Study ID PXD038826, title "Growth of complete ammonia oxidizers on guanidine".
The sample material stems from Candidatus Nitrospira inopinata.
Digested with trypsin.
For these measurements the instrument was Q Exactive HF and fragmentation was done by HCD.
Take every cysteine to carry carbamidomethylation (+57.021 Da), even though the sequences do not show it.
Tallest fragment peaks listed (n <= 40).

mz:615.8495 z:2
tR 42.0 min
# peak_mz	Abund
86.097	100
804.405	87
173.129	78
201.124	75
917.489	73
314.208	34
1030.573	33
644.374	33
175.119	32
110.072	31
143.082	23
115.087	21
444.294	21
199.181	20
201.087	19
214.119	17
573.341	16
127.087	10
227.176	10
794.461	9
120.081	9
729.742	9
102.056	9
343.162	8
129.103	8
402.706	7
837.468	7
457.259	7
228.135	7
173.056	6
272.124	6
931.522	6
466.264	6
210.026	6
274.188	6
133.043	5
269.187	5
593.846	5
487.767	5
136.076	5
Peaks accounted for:
86.097 Imm-L/I
804.405 y7
173.129 a2
201.124 b2
917.489 y8
314.208 b3
1030.573 y9
644.374 y6
175.119 y1
444.294 y4
199.181 int. II-CO
201.087 int. AE
573.341 y5
227.176 int. II
102.056 Imm-E
402.706 y7^2
274.188 y2
133.043 Imm-C(cam)
Best candidate: SIILCAEGIVR
Probability: 99%
Lower-ranked matches: none found
PTMs: only the fixed ones | Mass error: +3.5 ppm | Share of listed intensity explained: 75% | Cleavages seen: 8 of 10 | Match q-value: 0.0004 | Source protein: Putative NADH-quinone oxidoreductase, subunit G (NITINOP_1111, A0A0S4KUI4) | Species: Candidatus Nitrospira | Order not fixed by the main ion series: S1-I2, G8-I9